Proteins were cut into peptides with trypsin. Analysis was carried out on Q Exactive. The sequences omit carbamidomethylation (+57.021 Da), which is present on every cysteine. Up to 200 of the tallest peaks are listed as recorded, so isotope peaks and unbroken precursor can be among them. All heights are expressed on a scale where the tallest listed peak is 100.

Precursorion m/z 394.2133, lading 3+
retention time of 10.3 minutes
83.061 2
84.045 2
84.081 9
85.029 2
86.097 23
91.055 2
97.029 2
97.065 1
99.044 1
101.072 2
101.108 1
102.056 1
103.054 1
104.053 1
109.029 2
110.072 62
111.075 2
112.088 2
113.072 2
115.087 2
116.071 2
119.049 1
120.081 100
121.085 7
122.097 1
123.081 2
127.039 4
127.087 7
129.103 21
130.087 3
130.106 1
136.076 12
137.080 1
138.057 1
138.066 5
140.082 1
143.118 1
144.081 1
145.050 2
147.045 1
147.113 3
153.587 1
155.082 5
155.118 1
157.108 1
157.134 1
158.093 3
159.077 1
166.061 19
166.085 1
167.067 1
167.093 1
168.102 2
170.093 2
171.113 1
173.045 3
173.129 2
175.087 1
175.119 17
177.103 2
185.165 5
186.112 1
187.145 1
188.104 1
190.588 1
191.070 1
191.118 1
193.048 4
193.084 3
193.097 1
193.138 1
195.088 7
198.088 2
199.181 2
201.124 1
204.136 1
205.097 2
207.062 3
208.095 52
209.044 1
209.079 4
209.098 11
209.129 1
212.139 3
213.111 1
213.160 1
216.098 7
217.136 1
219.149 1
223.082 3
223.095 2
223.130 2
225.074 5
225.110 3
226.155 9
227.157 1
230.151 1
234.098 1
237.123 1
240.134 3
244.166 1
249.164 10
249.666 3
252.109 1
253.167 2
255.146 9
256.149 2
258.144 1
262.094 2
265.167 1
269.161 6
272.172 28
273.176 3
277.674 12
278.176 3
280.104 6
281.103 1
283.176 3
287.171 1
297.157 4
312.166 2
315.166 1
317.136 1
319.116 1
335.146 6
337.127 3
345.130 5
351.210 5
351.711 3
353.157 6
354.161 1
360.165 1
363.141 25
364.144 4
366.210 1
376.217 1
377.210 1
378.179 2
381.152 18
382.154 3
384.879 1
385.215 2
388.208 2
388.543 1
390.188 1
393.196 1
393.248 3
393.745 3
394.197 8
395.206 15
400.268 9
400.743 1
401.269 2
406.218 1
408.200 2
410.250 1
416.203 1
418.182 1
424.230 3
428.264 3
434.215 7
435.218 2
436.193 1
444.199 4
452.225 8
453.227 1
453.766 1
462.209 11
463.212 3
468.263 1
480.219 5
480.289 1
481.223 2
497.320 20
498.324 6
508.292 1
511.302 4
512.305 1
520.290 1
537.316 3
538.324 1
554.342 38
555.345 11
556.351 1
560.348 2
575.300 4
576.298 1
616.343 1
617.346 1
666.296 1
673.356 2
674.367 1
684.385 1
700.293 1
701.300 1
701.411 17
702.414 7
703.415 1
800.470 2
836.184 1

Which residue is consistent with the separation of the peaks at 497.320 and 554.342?
The two peaks differ by 57.022; this matches glycine (G), residue mass 57.021.

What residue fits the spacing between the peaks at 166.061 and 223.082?
The separation is 57.021, consistent with glycine (G) at residue mass 57.021.

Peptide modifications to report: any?
Affirmative: formylation on the N-terminus.

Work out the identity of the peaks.
175.119 [y1 +R], 272.172 [y2 +P], 400.268 [y3 +K], 497.320 [y4 +P], 249.164 [y4^2+], 554.342 [y5 +G], 277.674 [y5^2+], 701.411 [y6 +F], 351.210 [y6^2+], 400.743 [y7^2+ +V], 508.292 [y10^2+ +GGT], 166.061 [b1 +(fo)-H], 223.082 [b2 +G], 280.104 [b3 +G], 381.152 [b4 +T], 480.219 [b5 +V], 157.108 [y1-H2O], 158.093 [y1-NH3], 255.146 [y2-NH3], 480.289 [y4-NH3], 537.316 [y5-NH3], 269.161 [y5-NH3^2+], 684.385 [y6-NH3], 262.094 [b3-H2O], 363.141 [b4-H2O], 462.209 [b5-H2O], 666.296 [b7-H2O], 138.066 [a1], 195.088 [a2], 252.109 [a3], 353.157 [a4], 452.225 [a5], 388.208 [p-H2O^3+], 127.087 [internal GP-CO], 155.082 [internal GP], 159.077 [internal GT], 173.129 [internal TV-CO], 177.103 [internal FG-CO], 198.088 [internal GGT-H2O], 201.124 [internal TV], 205.097 [internal FG], 216.098 [internal GGT], 226.155 [internal PK], 240.134 [internal GTV-H2O], 258.144 [internal GTV], 283.176 [internal GPK], 315.166 [internal GGTV], 84.081 [immonium K-NH3], 101.108 [immonium K], 110.072 [immonium H], 112.088 [immonium R-NH3], 120.081 [immonium F], 111.075 [immonium H M+1], 121.085 [immonium F M+1], 167.067 [b1 M+1], 227.157 [internal PK M+1], 249.666 [y4^2+ M+1], 256.149 [y2-NH3 M+1], 273.176 [y2 M+1], 278.176 [y5^2+ M+1], 351.711 [y6^2+ M+1], 354.161 [a4 M+1], 364.144 [b4-H2O M+1], 382.154 [b4 M+1], 388.543 [p-H2O^3+ M+1], 401.269 [y3 M+1], 453.227 [a5 M+1], 463.212 [b5-H2O M+1], 481.223 [b5 M+1], 498.324 [y4 M+1], 538.324 [y5-NH3 M+1], 555.345 [y5 M+1], 556.351 [y5 M+2], 702.414 [y6 M+1], 703.415 [y6 M+2]

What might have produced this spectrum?
(fo)-HGGTVFGPKPR [fairly confident, 85%]

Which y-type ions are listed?
y1, y2, y3, y4, y5, y6, y7 and y10.

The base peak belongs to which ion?
m/z 120.081 is due to immonium F, that is, the immonium ion of phenylalanine.